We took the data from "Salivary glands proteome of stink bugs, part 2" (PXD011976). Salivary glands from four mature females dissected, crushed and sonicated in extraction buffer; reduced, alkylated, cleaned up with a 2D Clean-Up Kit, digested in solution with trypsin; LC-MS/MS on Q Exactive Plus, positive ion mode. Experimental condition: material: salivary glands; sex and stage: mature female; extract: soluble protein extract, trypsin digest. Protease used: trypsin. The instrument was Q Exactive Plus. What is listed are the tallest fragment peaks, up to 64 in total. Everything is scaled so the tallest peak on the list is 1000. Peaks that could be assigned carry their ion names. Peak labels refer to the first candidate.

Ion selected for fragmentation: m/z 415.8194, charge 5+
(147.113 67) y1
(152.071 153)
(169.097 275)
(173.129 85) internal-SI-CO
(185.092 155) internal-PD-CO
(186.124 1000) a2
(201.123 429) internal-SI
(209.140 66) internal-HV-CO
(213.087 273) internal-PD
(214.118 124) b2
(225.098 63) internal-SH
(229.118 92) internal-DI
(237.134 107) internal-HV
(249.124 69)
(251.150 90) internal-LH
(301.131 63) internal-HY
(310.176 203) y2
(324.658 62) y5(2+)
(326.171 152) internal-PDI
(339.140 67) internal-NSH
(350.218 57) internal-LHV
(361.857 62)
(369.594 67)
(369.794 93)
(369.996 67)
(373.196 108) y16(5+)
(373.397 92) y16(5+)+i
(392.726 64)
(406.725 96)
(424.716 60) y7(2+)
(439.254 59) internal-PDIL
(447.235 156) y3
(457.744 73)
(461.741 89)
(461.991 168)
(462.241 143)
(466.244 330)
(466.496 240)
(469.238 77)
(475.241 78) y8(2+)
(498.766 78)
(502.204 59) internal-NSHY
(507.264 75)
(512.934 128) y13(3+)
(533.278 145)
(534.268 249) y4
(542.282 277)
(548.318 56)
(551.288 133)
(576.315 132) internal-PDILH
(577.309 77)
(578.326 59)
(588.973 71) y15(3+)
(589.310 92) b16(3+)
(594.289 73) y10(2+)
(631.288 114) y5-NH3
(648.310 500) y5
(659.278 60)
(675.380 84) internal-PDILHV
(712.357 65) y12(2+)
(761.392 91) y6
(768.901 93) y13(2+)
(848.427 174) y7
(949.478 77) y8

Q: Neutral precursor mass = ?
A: 2074.061 Da, where the mass equals 5 times (m/z − 1.00728).

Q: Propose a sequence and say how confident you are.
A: NVPDILHVHTTSINSHYK (secure, 99%)